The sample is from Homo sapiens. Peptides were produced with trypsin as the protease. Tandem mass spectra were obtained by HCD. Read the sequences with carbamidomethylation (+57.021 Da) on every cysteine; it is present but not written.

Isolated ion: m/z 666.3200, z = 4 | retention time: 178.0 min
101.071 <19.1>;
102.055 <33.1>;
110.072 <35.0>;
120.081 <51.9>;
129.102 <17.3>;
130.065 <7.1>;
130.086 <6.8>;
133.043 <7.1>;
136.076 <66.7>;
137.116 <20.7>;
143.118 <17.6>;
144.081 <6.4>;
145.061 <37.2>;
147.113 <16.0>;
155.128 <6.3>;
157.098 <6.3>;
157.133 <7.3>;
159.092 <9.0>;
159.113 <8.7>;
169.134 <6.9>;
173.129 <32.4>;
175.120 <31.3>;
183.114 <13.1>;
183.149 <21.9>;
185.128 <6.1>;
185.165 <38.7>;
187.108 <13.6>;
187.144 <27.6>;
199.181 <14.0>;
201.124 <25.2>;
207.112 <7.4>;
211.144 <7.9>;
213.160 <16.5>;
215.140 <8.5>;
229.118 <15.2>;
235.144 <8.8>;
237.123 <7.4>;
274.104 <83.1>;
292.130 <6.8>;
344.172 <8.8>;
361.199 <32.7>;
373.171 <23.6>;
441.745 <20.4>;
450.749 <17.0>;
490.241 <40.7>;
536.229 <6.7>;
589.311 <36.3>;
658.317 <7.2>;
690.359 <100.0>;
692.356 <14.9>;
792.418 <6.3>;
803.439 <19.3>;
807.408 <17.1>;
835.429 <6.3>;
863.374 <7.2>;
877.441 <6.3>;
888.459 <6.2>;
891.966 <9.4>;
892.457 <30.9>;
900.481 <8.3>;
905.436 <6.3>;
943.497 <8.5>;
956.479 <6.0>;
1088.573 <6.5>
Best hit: SGEVYTCQVEHPSVTSPLTVEWR isolated at M+1
Match confidence: moderate, 70%
Not ruled out: SGEVYTCQ[+0.9840]VEHPSVTSPLTVEWR [very low, 20%]
Deamidation and a 13C precursor both add about 1 Da.
Measured neutral mass: 2661.251 Da (M+1 peak)
Fragment assignments for the first candidate: 101.07 imm Q; 102.06 imm E; 110.07 imm H; 133.04 imm C(cam); 136.08 imm Y; 145.06 b2; 159.09 imm W; 159.11 int(SV-CO); 173.13 int(VT-CO); 175.12 y1; 183.11 int(VT-H2O); 183.15 int(PL-CO); 187.11 int(SV); 187.14 int(LT-CO); 201.12 int(VT); 211.14 int(PL); 215.14 int(LT); 229.12 int(EV); 274.10 b3; 344.17 y2-NH3; 361.20 y2; 373.17 b4; 441.75 y7-H2O 2+; 450.75 y7 2+; 490.24 y3; 536.23 b5; 589.31 y4; 690.36 y5; 803.44 y6; 900.48 y7; 1088.57 y9